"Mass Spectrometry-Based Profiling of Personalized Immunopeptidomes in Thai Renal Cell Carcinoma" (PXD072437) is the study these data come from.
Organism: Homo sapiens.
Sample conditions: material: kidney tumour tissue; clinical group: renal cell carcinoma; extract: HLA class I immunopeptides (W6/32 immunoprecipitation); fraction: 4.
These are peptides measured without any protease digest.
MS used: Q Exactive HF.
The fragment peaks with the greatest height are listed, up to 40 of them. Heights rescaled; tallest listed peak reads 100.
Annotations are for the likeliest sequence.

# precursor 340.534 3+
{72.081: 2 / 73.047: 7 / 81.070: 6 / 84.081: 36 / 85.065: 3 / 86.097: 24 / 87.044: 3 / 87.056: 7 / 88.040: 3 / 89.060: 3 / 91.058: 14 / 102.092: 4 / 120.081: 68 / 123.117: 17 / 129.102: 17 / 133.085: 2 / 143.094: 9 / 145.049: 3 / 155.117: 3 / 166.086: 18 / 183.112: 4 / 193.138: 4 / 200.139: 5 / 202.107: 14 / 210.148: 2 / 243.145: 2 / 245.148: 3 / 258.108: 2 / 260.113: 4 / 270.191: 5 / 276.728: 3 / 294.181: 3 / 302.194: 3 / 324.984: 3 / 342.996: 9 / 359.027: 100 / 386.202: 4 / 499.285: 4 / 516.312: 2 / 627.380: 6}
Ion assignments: 166.09 y1 +F | 200.14 b2 +KA | 386.20 b4 +AD | 499.29 b5 +L | 627.38 b6 +K | 183.11 b2-NH3 | 258.11 int(AAD) | 84.08 K-NH3 immonium | 86.10 L/I immonium | 87.06 N immonium | 88.04 D immonium | 120.08 F immonium
Peptide: KAADLKNLF
How sure: almost certain, 99%
PTMs: none
Chemical formula: C47H78N12O13
Calculated monoisotopic mass: 1018.5811 Da
Explained intensity: 42%
Backbone bonds with an ion: 5 of 8
Protein match: SAFB-like transcription modulator (SLTM, Q9NWH9)